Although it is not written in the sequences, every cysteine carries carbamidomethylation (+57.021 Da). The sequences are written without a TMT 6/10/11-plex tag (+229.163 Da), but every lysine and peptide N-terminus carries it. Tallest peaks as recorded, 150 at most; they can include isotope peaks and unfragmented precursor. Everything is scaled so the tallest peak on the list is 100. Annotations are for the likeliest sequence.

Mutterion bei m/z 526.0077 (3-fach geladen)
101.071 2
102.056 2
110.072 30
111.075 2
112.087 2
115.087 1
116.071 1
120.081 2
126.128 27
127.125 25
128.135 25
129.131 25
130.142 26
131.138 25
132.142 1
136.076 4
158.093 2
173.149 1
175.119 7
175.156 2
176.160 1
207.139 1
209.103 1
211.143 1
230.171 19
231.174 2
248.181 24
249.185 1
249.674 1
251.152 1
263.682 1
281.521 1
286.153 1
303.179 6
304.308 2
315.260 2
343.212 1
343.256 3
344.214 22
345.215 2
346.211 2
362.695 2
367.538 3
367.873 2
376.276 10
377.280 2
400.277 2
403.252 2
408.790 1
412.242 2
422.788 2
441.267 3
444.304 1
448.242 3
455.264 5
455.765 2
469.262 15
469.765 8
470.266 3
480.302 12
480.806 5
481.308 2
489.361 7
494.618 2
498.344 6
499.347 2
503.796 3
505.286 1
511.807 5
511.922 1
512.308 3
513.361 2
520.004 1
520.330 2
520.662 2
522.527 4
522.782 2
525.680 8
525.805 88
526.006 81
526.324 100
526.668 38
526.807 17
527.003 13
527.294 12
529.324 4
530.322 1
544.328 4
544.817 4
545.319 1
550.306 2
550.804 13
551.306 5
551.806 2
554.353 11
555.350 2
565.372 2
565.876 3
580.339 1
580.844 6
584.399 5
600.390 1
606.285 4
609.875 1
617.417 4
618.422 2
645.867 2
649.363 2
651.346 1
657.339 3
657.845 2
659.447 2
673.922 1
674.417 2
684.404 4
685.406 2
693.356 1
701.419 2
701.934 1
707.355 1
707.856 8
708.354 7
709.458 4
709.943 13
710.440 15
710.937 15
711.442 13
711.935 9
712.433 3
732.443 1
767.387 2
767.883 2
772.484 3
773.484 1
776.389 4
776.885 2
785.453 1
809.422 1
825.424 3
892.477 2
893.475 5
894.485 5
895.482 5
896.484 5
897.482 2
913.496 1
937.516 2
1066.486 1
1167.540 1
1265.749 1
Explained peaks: 376.276 y1 +K, 489.361 y2 +I, 617.417 y3 +Q, 732.443 y4 +D, 422.788 b4++, 480.302 b5++ +D, 544.328 b6++ +Q, 600.390 y3-NH3, 520.004 prec-H2O+++, 520.330 prec-NH3+++, 526.006 prec+++, 101.071 Q immonium, 230.171 cleaved tag, 126.128 reporter ion, 127.125 reporter ion, 128.135 reporter ion, 129.131 reporter ion, 130.142 reporter ion, 131.138 reporter ion, 132.142 reporter ion iso1, 231.174 cleaved tag iso1, 377.280 y1 iso1, 480.806 b5++ iso1, 481.308 b5++ iso2, 520.662 prec-NH3+++ iso1, 618.422 y3 iso1
Sequence: KSGLDQIK
Assignment confidence: 90%
Modifications: only the fixed ones | Molecular formula: C62[13C]12H129N14[15N]3O19 | Mass error: +3.1 ppm | Backbone bonds with an ion: 4 of 7 | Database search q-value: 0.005 | From protein: HECT domain E3 ubiquitin protein ligase 4 (Hectd4, A0A8I5ZZM0) | Neutral mass: 1575.001 Da | Order not fixed by the main ion series: K1-L4

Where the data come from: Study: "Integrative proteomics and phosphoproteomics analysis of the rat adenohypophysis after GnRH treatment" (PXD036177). Biological source: Rattus norvegicus. Conditions of this sample: material: adenohypophysis; multiplexed conditions: negative control and GnRH (gonadorelin) treated. Enzymatic digestion was performed using trypsin. The peptide ions were fragmented by HCD; the mass spectrometer was Q Exactive HF.